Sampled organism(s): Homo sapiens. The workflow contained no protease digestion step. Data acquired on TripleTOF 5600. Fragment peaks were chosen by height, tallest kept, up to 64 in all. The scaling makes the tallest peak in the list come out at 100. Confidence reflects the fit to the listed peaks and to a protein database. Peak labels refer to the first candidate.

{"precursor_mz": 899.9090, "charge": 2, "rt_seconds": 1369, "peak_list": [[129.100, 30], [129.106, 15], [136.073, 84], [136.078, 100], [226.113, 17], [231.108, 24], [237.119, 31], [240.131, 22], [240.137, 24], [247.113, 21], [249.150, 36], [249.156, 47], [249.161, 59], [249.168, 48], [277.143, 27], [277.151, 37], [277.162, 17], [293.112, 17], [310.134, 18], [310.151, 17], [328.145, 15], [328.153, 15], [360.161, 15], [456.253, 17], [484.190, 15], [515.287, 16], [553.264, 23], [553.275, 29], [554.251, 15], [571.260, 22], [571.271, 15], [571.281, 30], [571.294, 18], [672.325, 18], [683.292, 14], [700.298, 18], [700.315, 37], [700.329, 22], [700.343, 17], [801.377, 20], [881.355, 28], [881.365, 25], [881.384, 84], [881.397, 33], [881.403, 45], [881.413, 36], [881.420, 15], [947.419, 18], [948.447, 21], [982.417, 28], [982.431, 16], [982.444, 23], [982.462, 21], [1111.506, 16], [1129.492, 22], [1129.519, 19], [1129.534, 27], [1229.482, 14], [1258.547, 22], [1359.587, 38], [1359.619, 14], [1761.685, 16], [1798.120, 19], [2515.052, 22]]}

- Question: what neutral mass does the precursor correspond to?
  1797.803 Da; that is (m/z − 1.00728) times 2.

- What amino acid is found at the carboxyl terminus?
  That is tyrosine (Y).

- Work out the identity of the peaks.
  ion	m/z
Y immonium	136.078
a2	249.161
b2	277.151
y2-H2O	293.112
y4	554.251
internal PTEKD	571.271
y5	683.292
internal PTEKDE	700.315
y7	881.384
y8	982.431
y9-H2O	1111.506
y9	1129.492
y10	1258.547
y11	1359.587

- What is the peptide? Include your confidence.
  LYYTEFTPTEKDEY (prob. 0.99)

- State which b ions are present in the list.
  b2.